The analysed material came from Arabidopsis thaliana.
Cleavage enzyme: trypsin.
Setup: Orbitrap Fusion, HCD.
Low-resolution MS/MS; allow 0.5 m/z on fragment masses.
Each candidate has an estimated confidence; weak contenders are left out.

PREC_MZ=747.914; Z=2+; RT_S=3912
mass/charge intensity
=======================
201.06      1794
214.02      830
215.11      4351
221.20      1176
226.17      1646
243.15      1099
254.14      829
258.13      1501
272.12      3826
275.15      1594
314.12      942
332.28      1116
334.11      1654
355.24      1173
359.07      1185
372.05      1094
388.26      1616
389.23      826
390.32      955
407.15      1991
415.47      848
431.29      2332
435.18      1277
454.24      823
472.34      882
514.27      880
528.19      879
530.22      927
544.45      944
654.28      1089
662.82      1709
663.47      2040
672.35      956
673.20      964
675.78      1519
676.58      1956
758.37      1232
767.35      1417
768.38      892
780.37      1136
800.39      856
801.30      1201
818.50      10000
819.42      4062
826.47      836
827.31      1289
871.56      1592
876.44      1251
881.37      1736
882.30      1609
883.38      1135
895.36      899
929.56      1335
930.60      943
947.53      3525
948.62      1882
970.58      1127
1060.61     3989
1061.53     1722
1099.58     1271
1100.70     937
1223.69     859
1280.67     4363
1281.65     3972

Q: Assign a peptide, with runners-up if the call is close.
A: TIGYLEPSFVIQK 99%

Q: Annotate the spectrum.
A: 215.11: b2, 254.14: b3-H2O, 258.13: y2-NH3, 272.12: b3, 275.15: y2, 388.26: y3, 407.15: a4, 435.18: b4, 530.22: b5-H2O, 818.50: y7, 819.42: y7 isotope, 947.53: y8, 948.62: y8 isotope, 1060.61: y9, 1061.53: y9 isotope, 1223.69: y10, 1280.67: y11, 1281.65: y11 isotope

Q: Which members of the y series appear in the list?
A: y2, y3, y7, y8, y9, y10 and y11.